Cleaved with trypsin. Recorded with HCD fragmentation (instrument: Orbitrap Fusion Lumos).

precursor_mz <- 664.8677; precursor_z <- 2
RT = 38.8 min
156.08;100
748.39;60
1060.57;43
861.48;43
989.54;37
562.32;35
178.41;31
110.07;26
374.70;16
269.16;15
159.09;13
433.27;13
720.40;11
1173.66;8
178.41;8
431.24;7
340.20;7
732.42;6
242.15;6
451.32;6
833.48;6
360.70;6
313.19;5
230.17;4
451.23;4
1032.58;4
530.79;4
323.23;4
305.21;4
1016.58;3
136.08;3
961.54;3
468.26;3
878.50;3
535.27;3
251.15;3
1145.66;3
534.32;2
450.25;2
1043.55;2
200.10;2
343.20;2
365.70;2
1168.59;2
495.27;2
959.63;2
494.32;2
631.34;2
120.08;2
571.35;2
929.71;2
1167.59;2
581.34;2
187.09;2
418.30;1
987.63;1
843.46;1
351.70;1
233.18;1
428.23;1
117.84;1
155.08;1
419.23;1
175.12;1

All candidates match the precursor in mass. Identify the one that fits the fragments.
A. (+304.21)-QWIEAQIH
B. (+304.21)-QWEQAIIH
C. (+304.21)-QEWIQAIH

Candidate C, (+304.21)-QEWIQAIH. Matched b and y ions stand at 7 for A, 7 for B and 12 for C.

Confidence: almost certain
Annotated peaks: 110.07 is H immonium | 156.08 is y1 | 159.09 is W immonium | 200.10 is internal QA | 242.15 is internal IQ | 251.15 is y2-H2O | 269.16 is y2 | 305.21 is intact tag | 313.19 is internal IQA | 340.20 is y3 | 428.23 is internal WIQ | 433.27 is b1 | 450.25 is y4-H2O | 451.23 is y4-NH3 | 468.26 is y4 | 534.32 is a2 | 562.32 is b2 | 581.34 is y5 | 720.40 is a3 | 748.39 is b3 | 833.48 is a4 | 843.46 is b4-H2O | 861.48 is b4 | 961.54 is a5 | 989.54 is b5 | 1032.58 is a6 | 1043.55 is b6-NH3 | 1060.57 is b6 | 1145.66 is a7 | 1173.66 is b7